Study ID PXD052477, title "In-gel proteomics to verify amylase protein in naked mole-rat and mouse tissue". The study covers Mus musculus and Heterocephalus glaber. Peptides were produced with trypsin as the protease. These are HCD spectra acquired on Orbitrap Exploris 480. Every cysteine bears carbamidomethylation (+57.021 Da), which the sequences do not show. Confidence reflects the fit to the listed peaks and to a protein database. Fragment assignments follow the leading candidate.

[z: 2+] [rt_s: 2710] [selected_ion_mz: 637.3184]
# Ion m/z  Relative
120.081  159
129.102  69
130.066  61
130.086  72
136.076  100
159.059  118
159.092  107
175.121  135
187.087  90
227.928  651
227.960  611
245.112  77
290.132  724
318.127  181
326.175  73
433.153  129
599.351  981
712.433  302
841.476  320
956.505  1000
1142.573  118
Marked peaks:
- y1 +R, 175.121
- y5, 599.351
- y6 +L, 712.433
- y7 +E, 841.476
- y8 +D, 956.505
- y9 +W, 1142.573
- b2 +MW, 318.127
- b3 +D, 433.153
- a2, 290.132
- W immonium, 159.092
ID: MWDELPEVVR
Reliability: secure
Mods: none; Chemical formula: C57H88N14O17S; Theoretical neutral mass: 1272.6173 Da; Precursor mass error: +3.9 ppm; Cleavages seen: 6 of 9; Protein match: D-beta-hydroxybutyrate dehydrogenase, mitochondrial (Bdh1, G5ALD6); Position in protein: 261-270; Measured neutral mass: 1272.622 Da; Order taken from the database: P6-V9